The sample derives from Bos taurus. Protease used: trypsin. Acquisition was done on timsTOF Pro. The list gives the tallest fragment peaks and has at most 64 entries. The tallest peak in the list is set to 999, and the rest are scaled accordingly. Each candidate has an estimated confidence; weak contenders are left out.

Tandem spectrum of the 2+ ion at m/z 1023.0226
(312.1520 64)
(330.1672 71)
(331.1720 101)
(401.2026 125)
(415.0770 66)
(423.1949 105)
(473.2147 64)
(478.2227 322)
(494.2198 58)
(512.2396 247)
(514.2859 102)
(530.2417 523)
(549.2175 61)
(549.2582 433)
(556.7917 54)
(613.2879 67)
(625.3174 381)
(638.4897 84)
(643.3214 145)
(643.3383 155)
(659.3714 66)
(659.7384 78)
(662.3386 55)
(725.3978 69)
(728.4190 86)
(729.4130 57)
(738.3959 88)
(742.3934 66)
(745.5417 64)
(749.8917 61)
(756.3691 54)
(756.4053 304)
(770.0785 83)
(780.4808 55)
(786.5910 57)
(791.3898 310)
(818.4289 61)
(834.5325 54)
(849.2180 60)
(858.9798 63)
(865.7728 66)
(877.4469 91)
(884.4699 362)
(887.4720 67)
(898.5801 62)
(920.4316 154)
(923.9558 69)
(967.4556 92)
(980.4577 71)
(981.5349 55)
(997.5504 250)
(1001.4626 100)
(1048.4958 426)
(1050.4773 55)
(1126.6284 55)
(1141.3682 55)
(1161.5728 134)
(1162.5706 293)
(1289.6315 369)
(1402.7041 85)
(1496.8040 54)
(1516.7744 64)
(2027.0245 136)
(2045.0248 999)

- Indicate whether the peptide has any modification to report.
  No.

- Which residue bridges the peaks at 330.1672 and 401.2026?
  The gap is 71.0354, which matches alanine (A), residue mass 71.0371.

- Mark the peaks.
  {"478.22": "y4", "549.26": "y5", "662.34": "y6", "791.39": "y7", "920.43": "y8", "1048.50": "y9", "1161.57": "y10", "1289.63": "y11", "1402.70": "y12", "330.17": "b3", "401.20": "b4", "530.24": "b5", "643.32": "b6", "756.41": "b7", "884.47": "b8", "997.55": "b9", "1496.80": "b13", "749.89": "y13-17^2", "312.15": "b3-18", "512.24": "b5-18", "625.32": "b6-18", "738.40": "b7-18", "728.42": "a7", "2045.02": "p"}

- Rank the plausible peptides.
  SLEAEILQLQEELASSER [firm, 99%]

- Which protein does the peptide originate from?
  Myosin-10 (MYH10, Q27991), residues 1684 to 1701.

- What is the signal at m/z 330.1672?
  m/z 330.1672 is identified as b3, representing the first 3 residues (SLE), charge 1+.

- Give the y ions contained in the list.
  y4, y5, y6, y7, y8, y9, y10, y11 and y12.